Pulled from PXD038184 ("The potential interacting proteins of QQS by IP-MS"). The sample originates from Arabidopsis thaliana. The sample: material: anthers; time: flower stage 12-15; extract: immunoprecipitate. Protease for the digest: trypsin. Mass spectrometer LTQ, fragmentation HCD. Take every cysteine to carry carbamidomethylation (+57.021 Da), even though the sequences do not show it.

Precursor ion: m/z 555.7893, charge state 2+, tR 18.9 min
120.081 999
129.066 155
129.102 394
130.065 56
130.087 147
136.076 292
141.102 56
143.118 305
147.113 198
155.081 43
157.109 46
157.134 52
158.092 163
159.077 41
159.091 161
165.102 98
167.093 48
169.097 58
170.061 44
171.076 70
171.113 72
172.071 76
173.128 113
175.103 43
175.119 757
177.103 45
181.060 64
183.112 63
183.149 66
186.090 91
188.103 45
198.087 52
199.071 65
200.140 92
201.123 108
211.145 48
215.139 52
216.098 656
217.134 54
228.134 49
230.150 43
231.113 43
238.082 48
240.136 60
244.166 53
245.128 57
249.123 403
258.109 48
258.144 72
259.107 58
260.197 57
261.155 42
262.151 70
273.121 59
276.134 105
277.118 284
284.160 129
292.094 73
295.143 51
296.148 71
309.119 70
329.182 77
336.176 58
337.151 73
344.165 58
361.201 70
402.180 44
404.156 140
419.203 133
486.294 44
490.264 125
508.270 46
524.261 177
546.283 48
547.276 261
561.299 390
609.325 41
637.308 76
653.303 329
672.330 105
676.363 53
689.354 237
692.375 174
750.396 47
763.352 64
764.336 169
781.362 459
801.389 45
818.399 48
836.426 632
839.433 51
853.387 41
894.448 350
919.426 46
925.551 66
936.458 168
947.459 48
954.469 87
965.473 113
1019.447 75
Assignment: RFDAFLADR, probability 98%
Molecular formula: C50H75N15O14; Monoisotopic mass: 1109.5618 Da; Matched intensity: 23%; Precursor neutral mass: 1109.564 Da
Fragment annotation: 120.08 -> imm(F); 157.11 -> y1-H2O; 158.09 -> y1-NH3; 175.12 -> y1; 273.12 -> y2-NH3; 402.18 -> b3-NH3; 419.20 -> b3; 547.28 -> parent-NH3^2+; 637.31 -> b5; 692.38 -> y6; 750.40 -> b6; 919.43 -> b8-NH3; 936.46 -> b8; 954.47 -> y8
Further peaks fit a co-eluting peptide: FEFQAEVSR (2+, m/z 556.77): 262.15 -> y2; 277.12 -> b2; 490.26 -> y4; 561.30 -> y5; 689.35 -> y6; 836.43 -> y7; 965.47 -> y8